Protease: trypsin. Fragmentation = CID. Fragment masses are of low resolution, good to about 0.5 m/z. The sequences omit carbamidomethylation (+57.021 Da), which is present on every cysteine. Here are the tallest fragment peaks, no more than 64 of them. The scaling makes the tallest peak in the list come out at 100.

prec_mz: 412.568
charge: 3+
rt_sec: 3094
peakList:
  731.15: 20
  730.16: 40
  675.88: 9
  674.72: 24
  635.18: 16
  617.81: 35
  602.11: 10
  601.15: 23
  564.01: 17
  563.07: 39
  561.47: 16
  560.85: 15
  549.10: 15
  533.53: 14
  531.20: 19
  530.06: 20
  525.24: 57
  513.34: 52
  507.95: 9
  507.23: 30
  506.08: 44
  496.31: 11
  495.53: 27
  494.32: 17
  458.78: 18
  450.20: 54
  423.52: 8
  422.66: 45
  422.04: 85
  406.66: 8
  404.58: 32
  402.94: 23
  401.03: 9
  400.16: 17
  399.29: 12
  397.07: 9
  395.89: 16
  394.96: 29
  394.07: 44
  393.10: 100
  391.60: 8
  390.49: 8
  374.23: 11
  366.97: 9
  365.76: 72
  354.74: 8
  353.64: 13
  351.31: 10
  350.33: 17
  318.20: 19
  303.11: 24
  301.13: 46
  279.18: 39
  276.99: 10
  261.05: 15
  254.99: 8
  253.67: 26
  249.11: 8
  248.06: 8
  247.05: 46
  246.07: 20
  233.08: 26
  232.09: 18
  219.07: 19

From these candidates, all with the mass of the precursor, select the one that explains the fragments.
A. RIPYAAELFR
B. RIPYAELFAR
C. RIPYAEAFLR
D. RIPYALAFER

B, peptide RIPYAELFAR.

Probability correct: 99%
Fragment matches:
mz,ion
246.07,y2+
393.10,y3+
506.08,y4+
635.18,y5+
318.20,y5++
353.64,y6++
530.06,b4+
601.15,b5+
301.13,b5++
730.16,b6+
365.76,b6++
422.04,b7++
495.53,b8++
406.66,p-H2O+++
602.11,b5+ isotope
731.15,b6+ isotope